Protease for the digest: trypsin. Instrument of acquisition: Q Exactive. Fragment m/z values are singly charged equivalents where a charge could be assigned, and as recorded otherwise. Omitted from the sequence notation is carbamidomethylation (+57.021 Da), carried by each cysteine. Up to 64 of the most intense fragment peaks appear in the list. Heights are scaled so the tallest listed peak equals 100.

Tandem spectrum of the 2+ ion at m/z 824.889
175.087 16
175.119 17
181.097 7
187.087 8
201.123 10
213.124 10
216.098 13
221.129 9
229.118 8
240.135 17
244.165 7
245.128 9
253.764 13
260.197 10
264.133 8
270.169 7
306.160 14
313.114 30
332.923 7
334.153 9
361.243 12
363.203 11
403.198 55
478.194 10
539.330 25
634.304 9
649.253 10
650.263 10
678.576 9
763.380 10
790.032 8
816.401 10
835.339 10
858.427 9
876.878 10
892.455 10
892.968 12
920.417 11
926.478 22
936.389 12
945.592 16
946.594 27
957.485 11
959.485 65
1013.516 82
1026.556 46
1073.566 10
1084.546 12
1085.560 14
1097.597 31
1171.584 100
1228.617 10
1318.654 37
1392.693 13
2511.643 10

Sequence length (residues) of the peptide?
15 residues.

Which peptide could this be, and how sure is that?
DSQFSASSEYSVTLK (high)

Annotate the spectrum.
1171.584  y(11)
1013.516  y(9)
1318.654  y(12)
313.114  b(3)-H2O
926.478  y(8)
361.243  y(3)
1084.546  y(10)
260.197  y(2)
478.194  b(4)

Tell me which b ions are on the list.
b4.

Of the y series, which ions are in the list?
y2, y3, y8, y9, y10, y11 and y12.